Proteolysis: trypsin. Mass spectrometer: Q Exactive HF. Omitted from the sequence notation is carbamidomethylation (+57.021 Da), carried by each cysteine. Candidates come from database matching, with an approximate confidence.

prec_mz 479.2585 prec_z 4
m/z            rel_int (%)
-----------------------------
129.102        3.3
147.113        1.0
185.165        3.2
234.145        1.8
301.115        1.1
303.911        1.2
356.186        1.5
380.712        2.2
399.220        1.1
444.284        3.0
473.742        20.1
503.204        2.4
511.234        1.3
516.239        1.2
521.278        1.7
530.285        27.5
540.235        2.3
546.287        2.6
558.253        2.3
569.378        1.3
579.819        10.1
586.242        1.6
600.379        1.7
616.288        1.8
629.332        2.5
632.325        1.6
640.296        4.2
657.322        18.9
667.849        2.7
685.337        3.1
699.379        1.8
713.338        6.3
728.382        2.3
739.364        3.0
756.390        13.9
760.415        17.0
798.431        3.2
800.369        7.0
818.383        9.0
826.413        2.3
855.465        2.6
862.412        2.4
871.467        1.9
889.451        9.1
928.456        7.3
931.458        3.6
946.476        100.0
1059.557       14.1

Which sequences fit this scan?
VKEGDQVVIGECRPLSK
Posterior probability: 0.99

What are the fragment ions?
y8 = 946.476, y9++ = 530.285, y8++ = 473.742, b6 = 657.322, y6 = 760.415, y9 = 1059.557, b7 = 756.390, y10++ = 579.819, y7 = 889.451, b6-NH3 = 640.296, y1-H2O = 129.102, y4 = 444.284, b7-NH3 = 739.364, b8 = 855.465, internal GECR = 503.204, y6++ = 380.712, y2 = 234.145, y9-H2O++ = 521.278, y5 = 600.379, internal GDQ = 301.115, y1 = 147.113

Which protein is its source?
Small ribosomal subunit protein uS17 N-terminal domain-containing protein (PPAR00522_LOCUS7061, A0A7S0UW42, Polytomella parva), residues 117 to 133.